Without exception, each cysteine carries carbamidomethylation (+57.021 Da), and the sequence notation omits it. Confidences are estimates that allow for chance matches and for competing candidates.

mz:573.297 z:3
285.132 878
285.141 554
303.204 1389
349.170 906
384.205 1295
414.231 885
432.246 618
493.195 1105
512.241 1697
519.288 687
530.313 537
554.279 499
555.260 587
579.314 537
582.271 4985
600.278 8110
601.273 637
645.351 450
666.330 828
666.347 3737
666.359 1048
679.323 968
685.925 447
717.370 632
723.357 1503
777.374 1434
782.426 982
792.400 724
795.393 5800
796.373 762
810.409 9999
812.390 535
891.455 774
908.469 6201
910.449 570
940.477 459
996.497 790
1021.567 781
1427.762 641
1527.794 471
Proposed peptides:
- HFVESPLLESFEVGK, confident, 99%
Matched intensity: 78%; Bonds covered: 10 of 14; Neutral mass: 1716.869 Da
Peak labels:
285.132 878 b2
285.141 554 ?
303.204 1389 y3
349.170 906 b6(2+)
384.205 1295 b3
414.231 885 y4-18
432.246 618 y4
493.195 1105 internal ESFE
512.241 1697 ?
519.288 687 ?
530.313 537 ?
554.279 499 ?
555.260 587 ?
579.314 537 y5
582.271 4985 b5-18
600.278 8110 b5
601.273 637 ?
645.351 450 ?
666.330 828 ?
666.347 3737 y6
666.359 1048 ?
679.323 968 b6-18
685.925 447 ?
717.370 632 y13(2+)
723.357 1503 ?
777.374 1434 y7-18
782.426 982 ?
792.400 724 b7-18
795.393 5800 y7
796.373 762 ?
810.409 9999 b7
812.390 535 ?
891.455 774 y8-17
908.469 6201 y8
910.449 570 ?
940.477 459 ?
996.497 790 ?
1021.567 781 y9
1427.762 641 ?
1527.794 471 ?

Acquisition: Origin (species): Chryseobacterium nematophagum. The protein sample was treated with trypsin for digestion. Spectrometer: timsTOF HT.